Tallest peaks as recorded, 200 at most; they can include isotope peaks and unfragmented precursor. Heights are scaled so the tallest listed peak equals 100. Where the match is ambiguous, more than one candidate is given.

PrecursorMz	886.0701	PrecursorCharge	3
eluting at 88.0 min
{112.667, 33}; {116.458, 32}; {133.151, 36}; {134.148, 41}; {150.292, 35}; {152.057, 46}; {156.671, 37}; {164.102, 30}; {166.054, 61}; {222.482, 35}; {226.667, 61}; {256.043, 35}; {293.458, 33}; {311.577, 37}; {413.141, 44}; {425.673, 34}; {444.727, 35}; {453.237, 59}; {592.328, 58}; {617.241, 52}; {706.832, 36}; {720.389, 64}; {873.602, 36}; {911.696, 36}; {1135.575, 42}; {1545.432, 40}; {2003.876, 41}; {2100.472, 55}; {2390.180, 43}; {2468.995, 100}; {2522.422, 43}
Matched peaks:
133.151	reporter ion
134.148	reporter ion
166.054	y1
592.328	b3
720.389	b4
Likeliest peptide: [TMTpro]-DTAQQGVVNFPYDDFIQC[Methylthio]VM[Oxidation]
Chance of being right: 60%
Next best: none close
Precursor neutral mass: 2655.188 Da

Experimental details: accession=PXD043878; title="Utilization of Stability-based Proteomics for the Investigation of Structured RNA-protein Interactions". The sample material stems from Homo sapiens. Sample details: strain: LNCaP; material: nuclear lysate. Cleaved with trypsin. Tandem mass spectra were obtained on Orbitrap Exploris 480 by means of HCD fragmentation.